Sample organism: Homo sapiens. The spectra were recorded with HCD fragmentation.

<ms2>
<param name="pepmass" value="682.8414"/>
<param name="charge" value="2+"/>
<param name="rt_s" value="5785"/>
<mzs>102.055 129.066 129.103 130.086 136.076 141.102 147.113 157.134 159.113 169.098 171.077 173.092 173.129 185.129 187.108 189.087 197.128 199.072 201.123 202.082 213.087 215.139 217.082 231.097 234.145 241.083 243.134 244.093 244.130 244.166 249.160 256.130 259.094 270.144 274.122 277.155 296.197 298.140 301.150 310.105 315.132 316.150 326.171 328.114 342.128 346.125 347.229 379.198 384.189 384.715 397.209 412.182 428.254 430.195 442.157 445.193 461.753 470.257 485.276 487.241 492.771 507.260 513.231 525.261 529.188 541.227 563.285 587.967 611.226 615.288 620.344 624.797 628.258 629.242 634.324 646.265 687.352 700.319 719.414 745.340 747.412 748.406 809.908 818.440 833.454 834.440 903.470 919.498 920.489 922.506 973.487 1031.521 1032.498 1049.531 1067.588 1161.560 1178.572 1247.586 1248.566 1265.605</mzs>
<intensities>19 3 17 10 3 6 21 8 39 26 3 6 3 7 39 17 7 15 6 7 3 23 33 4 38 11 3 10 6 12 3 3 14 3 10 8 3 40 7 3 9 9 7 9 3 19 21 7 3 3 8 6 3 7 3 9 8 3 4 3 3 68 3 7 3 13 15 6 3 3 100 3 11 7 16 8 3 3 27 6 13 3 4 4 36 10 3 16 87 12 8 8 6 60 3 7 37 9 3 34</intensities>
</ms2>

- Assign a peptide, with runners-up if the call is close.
  VSEESNVLC(+57.02)LSK
Confidence in the match: firm
Competing matches: -

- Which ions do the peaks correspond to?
  immonium E (102.055), y1-H2O+ (129.103), y1-NH3+ (130.086), y1+ (147.113), a2+ (159.113), b2-H2O+ (169.098), int LS-CO (173.129), b2+ (187.108), int SE-CO (189.087), int SE-H2O (199.072), int LS (201.123), int SN (202.082), int SE (217.082), int EE-CO (231.097), y2+ (234.145), int EE-H2O (241.083), int EE (259.094), int LC(+57.02) (274.122), b3-H2O+ (298.140), int SNV (301.150), b3+ (316.150), int SEE-H2O (328.114), int SEE (346.125), y3+ (347.229), int ESNV (430.195), b4+ (445.193), y4+ (507.260), y5+ (620.344), y11-NH3++ (624.797), b6-H2O+ (628.258), b6-NH3+ (629.242), b6+ (646.265), y6+ (719.414), b7+ (745.340), y7+ (833.454), y8-NH3+ (903.470), y8+ (920.489), y9-H2O+ (1031.521), y9-NH3+ (1032.498), y9+ (1049.531), y10+ (1178.572), y11-H2O+ (1247.586), y11+ (1265.605)

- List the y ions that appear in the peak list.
  y1, y2, y3, y4, y5, y6, y7, y8, y9, y10 and y11.